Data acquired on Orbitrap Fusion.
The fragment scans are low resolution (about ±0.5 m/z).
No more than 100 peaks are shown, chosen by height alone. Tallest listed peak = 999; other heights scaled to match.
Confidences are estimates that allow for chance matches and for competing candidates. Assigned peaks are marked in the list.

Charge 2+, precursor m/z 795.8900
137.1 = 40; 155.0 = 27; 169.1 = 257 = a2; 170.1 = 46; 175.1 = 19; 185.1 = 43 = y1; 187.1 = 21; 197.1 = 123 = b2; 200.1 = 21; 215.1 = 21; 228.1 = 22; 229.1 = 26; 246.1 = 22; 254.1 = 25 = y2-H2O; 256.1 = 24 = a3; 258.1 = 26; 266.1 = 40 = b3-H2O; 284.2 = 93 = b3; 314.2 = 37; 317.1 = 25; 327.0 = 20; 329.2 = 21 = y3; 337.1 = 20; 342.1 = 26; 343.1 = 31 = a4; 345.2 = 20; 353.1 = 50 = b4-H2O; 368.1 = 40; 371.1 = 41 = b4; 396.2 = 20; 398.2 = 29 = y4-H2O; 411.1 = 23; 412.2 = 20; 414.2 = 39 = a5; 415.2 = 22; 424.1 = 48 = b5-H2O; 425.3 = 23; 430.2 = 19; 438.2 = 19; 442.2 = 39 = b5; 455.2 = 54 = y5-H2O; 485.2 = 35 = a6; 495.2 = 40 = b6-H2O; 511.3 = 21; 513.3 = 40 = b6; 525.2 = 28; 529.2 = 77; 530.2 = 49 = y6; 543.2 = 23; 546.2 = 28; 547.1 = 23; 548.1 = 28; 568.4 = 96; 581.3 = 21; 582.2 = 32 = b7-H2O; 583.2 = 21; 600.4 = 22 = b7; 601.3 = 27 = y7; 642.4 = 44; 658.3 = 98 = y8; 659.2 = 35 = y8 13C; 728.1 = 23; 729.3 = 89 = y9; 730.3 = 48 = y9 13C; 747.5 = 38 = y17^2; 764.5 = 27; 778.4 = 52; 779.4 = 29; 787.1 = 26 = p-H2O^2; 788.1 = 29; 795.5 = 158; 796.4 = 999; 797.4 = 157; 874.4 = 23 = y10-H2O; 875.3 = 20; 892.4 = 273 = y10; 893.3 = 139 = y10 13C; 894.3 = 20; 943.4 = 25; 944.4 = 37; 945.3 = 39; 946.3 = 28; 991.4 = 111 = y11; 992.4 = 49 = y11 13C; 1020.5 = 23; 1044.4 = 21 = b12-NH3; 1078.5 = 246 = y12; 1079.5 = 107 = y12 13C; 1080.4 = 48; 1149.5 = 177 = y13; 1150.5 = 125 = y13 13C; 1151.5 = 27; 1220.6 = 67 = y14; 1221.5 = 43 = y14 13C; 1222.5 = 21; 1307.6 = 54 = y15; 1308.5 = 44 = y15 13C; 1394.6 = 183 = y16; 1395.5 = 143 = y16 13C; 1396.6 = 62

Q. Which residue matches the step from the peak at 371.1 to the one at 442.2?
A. Observed 71.1, residue mass 71.0, matched to alanine (A).

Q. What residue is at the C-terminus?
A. Residue: arginine (R).

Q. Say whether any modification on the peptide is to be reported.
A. Yes. On the peptide: a heavy SILAC label on R18.

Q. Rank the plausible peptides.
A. PVSSAASVYAGAGGSGSR(+10.01) [high]

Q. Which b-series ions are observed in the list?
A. b2, b3, b4, b5, b6 and b7.

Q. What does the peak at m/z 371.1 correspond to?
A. Peak m/z 371.1 -> b4: the first 4 residues (PVSS), charge 1+.